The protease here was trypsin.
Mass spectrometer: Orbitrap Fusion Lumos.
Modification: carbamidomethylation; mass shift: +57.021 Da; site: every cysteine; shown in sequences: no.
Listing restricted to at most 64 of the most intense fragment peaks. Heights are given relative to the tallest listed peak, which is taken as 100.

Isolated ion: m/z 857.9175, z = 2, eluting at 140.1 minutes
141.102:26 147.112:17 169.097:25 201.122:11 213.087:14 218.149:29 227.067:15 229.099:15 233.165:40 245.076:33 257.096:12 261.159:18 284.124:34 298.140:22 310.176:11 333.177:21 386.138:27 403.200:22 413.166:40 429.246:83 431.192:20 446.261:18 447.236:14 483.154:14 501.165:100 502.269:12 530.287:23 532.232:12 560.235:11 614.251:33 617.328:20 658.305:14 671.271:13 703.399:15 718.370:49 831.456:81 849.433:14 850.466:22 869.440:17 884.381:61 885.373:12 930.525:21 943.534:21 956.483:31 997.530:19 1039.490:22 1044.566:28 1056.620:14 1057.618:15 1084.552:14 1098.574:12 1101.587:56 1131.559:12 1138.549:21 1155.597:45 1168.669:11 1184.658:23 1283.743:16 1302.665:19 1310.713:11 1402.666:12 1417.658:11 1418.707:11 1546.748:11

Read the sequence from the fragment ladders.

The precursor ion (m/z 857.9175, charge 2+) has a neutral mass of 1713.820 Da.

y ladder, starting at 19.018 for water plus a proton, read from the C-terminus:
y1 147.112: +128.094 = K
y2 218.149: +71.037 = A
y3 333.177: +115.028 = D
y4 446.261: +113.084 = L/I
y? 703.399: +257.138 = possibly E + K, or R + T (order not shown)
y? 850.466: +147.067 = F
y? 997.530: +147.064 = F
y? 1098.574: +101.044 = T
y? 1155.597: +57.023 = G
y? 1302.665: +147.068 = F
y? 1546.748: +244.083 = possibly D + E, or M(+15.99) + P (order not shown)
Difference between MH+ and the last y ion: 168.08 = possibly A + P (order not shown)

Starting from a proton (1.007), the b series reads from the N-terminus:
b2 169.097: +168.090 = possibly A + P (order not shown)
b3 298.140: +129.043 = E
b4 413.166: +115.026 = D
b5 560.235: +147.069 = F

Result: [168.090]EDFGTFF[257.138]LDAK, incomplete where a mass is shown. I and L are not distinguished.

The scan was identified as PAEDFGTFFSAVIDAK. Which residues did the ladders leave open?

The gap of 168.090 is PA, calculated 168.090.
The gap of 257.138 is SAV, calculated 257.138.
Whole peptide: calculated 1713.825 Da, measured 1713.820.

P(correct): 99%
Annotated peaks: 141.102: a2, 147.112: y1, 169.097: b2, 201.122: y2-NH3, 218.149: y2, 298.140: b3, 333.177: y3, 413.166: b4, 446.261: y4, 560.235: b5, 703.399: y7, 850.466: y8, 997.530: y9, 1098.574: y10, 1155.597: y11, 1302.665: y12, 1546.748: y14